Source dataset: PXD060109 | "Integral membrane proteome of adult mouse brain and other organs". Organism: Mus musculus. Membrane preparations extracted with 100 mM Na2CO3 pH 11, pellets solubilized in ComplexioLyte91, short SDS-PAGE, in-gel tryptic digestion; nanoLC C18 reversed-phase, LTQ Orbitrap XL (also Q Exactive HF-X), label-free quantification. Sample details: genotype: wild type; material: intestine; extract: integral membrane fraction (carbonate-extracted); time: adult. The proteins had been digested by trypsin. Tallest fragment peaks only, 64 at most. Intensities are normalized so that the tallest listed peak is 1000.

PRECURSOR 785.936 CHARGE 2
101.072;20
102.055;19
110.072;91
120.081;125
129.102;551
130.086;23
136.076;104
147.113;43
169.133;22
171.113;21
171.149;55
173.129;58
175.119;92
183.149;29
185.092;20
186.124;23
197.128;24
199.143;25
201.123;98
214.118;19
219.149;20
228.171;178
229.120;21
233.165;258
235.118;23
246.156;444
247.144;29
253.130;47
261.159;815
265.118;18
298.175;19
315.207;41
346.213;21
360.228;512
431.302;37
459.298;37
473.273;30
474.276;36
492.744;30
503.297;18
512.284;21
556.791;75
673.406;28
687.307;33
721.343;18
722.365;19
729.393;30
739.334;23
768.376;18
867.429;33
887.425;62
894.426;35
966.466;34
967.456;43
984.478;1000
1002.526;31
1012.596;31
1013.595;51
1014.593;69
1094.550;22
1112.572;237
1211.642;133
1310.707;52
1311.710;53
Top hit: LFVVKPSLYYDAR
Match confidence: high, 99%
Mods: none | Chemical formula: C76H115N17O19 | Monoisotopic mass: 1569.8555 Da | Intensity explained: 76% | Bond coverage: 9 of 12 | Precursor neutral mass: 1569.857 Da | Stretches of unproven order: S7-L8, Y9-D11
Fragment annotation: y1 175.12, y2 246.16, y5 687.31, y7 887.43, y8 984.48, y8 2+ 492.74, y9 1112.57, y9 2+ 556.79, y10 1211.64, y11 1310.71, y12 2+ 729.39, b2 261.16, b3 360.23, b4 459.30, y8-H2O 966.47, y8-NH3 967.46, a2 233.17, a4 431.30, internal VV-CO 171.15, internal SL-CO 173.13, internal PS 185.09, internal VV 199.14, internal SL 201.12, internal FV-CO 219.15, internal VK 228.17, internal FV 247.14, internal PSL 298.18, internal FVV 346.21, internal PSLYYD 739.33, Imm-F 120.08, Imm-Y 136.08, y11 M+1 1311.71